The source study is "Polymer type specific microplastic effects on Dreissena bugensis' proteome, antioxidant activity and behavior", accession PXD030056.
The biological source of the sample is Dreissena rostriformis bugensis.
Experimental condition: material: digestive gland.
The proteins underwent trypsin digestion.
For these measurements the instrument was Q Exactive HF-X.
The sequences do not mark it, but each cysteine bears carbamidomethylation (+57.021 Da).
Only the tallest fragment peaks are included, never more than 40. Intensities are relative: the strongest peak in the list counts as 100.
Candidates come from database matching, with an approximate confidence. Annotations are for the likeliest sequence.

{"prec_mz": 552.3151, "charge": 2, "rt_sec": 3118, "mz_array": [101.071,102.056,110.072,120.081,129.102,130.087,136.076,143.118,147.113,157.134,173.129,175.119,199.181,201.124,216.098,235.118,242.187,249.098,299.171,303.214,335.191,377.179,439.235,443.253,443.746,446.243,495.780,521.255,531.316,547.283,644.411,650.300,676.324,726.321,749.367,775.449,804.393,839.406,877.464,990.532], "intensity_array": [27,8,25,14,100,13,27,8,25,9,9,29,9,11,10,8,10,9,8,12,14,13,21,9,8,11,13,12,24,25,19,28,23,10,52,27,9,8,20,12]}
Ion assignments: 147.113 y1 +K, 303.214 y2 +R, 531.316 y4 +LD, 644.411 y5 +I, 775.449 y6 +M, 990.532 y8 +SQ, 495.780 y8++, 201.124 b2 +LS, 129.102 y1-H2O, 130.087 y1-NH3, 443.253 y7-H2O++, 443.746 y7-NH3++, 173.129 a2, 101.071 imm(Q)
Best hit: LSQMILDRK [99%]
PTMs: none; Chemical formula: C47H86N14O14S; Theoretical neutral mass: 1102.6169 Da; Backbone bonds with an ion: 7 of 8; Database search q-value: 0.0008; Source protein: PCI domain-containing protein (DPMN_065823, A0A9D3YX69); Residues: 481-489; Stretches of unproven order: L6-D7